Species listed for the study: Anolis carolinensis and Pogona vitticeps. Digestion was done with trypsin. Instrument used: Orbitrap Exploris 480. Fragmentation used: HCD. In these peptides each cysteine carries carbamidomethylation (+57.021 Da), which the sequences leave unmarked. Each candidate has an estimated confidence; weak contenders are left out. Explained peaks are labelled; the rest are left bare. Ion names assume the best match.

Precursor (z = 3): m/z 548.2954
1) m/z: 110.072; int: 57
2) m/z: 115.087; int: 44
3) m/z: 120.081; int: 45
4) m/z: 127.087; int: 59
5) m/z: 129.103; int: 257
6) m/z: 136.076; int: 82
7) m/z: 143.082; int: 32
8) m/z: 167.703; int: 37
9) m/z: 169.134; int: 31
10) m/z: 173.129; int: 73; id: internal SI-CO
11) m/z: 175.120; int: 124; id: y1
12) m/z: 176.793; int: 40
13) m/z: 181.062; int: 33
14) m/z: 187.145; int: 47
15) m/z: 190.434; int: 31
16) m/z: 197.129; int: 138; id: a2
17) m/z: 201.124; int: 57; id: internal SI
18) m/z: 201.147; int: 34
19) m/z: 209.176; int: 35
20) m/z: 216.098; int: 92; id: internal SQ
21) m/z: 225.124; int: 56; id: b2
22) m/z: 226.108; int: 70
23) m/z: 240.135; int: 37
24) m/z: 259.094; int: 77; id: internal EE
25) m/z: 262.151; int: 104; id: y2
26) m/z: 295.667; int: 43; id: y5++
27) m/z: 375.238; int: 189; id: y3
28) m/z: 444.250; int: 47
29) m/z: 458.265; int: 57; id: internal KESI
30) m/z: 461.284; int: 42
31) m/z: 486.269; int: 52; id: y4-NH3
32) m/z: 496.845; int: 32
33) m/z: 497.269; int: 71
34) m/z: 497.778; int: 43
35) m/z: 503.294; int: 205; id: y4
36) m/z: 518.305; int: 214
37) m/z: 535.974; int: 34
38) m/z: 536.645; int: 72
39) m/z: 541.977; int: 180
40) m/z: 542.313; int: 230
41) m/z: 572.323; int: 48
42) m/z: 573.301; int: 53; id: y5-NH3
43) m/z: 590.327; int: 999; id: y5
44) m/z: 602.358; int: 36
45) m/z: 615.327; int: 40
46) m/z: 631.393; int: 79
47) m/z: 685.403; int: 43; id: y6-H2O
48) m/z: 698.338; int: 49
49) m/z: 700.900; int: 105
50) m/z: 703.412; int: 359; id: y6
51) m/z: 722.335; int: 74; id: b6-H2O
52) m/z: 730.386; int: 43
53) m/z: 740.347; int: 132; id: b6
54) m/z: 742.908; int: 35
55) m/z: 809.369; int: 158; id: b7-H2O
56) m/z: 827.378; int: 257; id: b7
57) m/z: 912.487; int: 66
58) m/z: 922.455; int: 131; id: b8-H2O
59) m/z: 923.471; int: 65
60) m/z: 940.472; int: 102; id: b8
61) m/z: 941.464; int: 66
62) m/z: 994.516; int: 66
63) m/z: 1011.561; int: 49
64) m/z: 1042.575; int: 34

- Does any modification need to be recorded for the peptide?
  Yes, it carries cyclisation to pyroglutamate on the N-terminus.

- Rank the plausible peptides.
  [-17.0265]-QIEEKESIISQLSR (prob. 99%)

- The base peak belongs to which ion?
  m/z 590.327 is due to y5, that is, the last 5 residues (SQLSR), charge 1+.

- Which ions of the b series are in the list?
  b2, b6, b7 and b8.

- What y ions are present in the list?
  y1, y2, y3, y4, y5 and y6.

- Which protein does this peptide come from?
  Myosin-3 (LOC110075072, A0ABM5FM89, Pogona vitticeps), residues 1329 to 1342.